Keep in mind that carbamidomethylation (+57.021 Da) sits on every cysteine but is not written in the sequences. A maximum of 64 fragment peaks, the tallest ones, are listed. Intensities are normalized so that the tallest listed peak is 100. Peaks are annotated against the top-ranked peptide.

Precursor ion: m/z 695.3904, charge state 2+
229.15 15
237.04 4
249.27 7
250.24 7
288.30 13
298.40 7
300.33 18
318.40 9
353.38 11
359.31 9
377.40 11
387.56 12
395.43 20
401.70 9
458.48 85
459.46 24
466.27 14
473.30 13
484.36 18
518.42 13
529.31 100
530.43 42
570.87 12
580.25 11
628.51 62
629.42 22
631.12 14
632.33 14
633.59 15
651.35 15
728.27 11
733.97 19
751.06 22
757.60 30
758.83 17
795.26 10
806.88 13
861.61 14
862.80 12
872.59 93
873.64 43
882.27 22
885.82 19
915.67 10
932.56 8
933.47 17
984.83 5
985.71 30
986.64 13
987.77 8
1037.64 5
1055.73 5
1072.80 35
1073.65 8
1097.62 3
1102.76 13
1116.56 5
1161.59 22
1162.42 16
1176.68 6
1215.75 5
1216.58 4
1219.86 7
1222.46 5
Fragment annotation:
m/z 288.30: y2 +LR
m/z 458.48: y4 +GL
m/z 529.31: y5 +A
m/z 628.51: y6 +V
m/z 757.60: y7 +E
m/z 872.59: y8 +D
m/z 985.71: y9 +L
m/z 1072.80: y10 +S
m/z 1219.86: y11 +F
m/z 318.40: b3 +LGF
m/z 518.42: b5 +SL
m/z 633.59: b6 +D
m/z 861.61: b8 +EV
m/z 932.56: b9 +A
m/z 1102.76: b11 +GL
m/z 1215.75: b12 +L
m/z 1055.73: y10-NH3
m/z 300.33: b3-H2O
m/z 377.40: a4
m/z 459.46: y4 isotope
m/z 530.43: y5 isotope
m/z 629.42: y6 isotope
m/z 873.64: y8 isotope
m/z 986.64: y9 isotope
m/z 1073.65: y10 isotope
m/z 1216.58: b12 isotope
First choice: LGFSLDEVAGLLR
Match probability: 0.99
Next best: nothing close
Formula: C63H104N16O19 | Monoisotopic mass: 1388.7664 Da | Explained intensity: 61% | Bond coverage: 10 of 12 | Residues the ladder does not order: L1-G2, G10-L11

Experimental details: Proteolysis was carried out with trypsin. The instrument used was LTQ Orbitrap Velos. Fragment masses are of low resolution, good to about 0.5 m/z.